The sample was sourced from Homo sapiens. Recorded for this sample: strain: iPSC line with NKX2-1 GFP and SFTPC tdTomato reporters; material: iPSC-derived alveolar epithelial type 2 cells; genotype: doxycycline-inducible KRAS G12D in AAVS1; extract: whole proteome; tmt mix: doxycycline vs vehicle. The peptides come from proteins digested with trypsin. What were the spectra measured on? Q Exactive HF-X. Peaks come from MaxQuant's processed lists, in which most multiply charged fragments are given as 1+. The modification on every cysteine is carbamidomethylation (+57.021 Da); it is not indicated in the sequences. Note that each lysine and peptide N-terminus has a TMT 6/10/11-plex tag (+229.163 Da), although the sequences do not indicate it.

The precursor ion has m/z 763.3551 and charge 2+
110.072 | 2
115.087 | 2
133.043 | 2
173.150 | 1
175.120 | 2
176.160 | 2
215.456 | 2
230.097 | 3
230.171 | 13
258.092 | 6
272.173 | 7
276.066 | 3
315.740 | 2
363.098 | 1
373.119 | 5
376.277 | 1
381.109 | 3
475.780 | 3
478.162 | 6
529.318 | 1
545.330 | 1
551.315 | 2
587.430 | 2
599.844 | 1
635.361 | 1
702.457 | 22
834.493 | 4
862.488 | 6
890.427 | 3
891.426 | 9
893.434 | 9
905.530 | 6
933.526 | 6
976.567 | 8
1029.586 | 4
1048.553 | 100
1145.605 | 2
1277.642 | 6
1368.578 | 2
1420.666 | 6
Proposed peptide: KDCADPCDS
Assignment confidence: firm, 99%
Calculated mass: 1524.6954 Da; Matched intensity: 74%; Backbone bonds with an ion: 7 of 8; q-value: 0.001; Organism: Homo sapiens; Precursor neutral mass: 1524.696 Da; Order not shown by the fragments: C7-D8
Assignments:
110.072 | 2 unknown
115.087 | 2 unknown
133.043 | 2 immonium C(cam)
173.150 | 1 unknown
175.120 | 2 unknown
176.160 | 2 unknown
215.456 | 2 unknown
230.097 | 3 internal-PC-CO
230.171 | 13 intact tag
258.092 | 6 internal-PC
272.173 | 7 unknown
276.066 | 3 internal-DC
315.740 | 2 unknown
363.098 | 1 y3-H2O
373.119 | 5 internal-DPC
376.277 | 1 unknown
381.109 | 3 y3
475.780 | 3 unknown
478.162 | 6 y4
529.318 | 1 unknown
545.330 | 1 unknown
551.315 | 2 unknown
587.430 | 2 b1
599.844 | 1 unknown
635.361 | 1 unknown
702.457 | 22 b2
834.493 | 4 a3
862.488 | 6 b3
890.427 | 3 unknown
891.426 | 9 unknown
893.434 | 9 unknown
905.530 | 6 a4
933.526 | 6 b4
976.567 | 8 unknown
1029.586 | 4 unknown
1048.553 | 100 b5
1145.605 | 2 b6
1277.642 | 6 unknown
1368.578 | 2 unknown
1420.666 | 6 b8